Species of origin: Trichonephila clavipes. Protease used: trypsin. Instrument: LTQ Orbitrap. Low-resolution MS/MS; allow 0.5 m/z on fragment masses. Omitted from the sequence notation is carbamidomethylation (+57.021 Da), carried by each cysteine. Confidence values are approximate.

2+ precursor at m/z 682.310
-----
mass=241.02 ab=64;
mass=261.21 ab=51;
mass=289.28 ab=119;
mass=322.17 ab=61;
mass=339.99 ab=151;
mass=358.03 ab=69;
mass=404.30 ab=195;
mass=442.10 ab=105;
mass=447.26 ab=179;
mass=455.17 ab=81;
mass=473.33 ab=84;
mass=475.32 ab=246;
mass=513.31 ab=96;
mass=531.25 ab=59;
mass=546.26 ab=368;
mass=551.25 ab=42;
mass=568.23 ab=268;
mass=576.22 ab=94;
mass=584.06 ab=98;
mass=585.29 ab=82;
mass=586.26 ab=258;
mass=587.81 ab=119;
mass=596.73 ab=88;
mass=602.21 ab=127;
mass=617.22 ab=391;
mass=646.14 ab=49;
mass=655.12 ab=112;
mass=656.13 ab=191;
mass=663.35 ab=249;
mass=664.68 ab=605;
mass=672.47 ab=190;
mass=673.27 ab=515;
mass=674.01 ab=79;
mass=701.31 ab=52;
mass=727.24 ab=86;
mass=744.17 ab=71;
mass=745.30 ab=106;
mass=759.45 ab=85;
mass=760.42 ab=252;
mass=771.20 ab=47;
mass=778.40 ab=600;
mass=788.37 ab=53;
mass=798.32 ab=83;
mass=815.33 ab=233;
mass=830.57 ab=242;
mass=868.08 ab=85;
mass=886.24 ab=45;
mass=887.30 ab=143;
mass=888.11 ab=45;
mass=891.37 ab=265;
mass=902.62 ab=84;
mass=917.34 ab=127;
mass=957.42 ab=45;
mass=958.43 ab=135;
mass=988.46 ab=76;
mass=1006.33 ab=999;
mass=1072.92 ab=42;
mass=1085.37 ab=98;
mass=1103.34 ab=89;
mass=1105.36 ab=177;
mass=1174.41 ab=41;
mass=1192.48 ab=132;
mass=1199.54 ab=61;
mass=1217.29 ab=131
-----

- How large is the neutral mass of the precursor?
  1362.605 Da; that is (m/z − 1.00728) times 2.

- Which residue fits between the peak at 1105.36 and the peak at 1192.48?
  Taking the difference yields 87.12, in agreement with serine (S), residue mass 87.03.

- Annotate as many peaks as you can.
  1006.33 → y8
778.40 → y6
673.27 → precursor-H2O^2
568.23 → b6-H2O
891.37 → y7
586.26 → b6
663.35 → y5
447.26 → y3
1105.36 → y9
339.99 → b4-H2O
1192.48 → y10
1217.29 → b11
917.34 → b9
1085.37 → b10-H2O
576.22 → y4
1103.34 → b10
596.73 → y10^2
473.33 → b5
455.17 → b5-H2O
988.46 → y8-H2O
358.03 → b4
241.02 → b3-H2O
1199.54 → b11-H2O
788.37 → b8
701.31 → b7
261.21 → y2
646.14 → y5-NH3
771.20 → b8-NH3
1174.41 → y10-H2O

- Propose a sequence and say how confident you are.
  GNSVDIDSEWNK
Certainty: confident, 99%

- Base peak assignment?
  That's y8 at m/z 1006.33, in other words the last 8 residues (DIDSEWNK), charge 1+.

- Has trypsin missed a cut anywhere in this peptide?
  None were missed.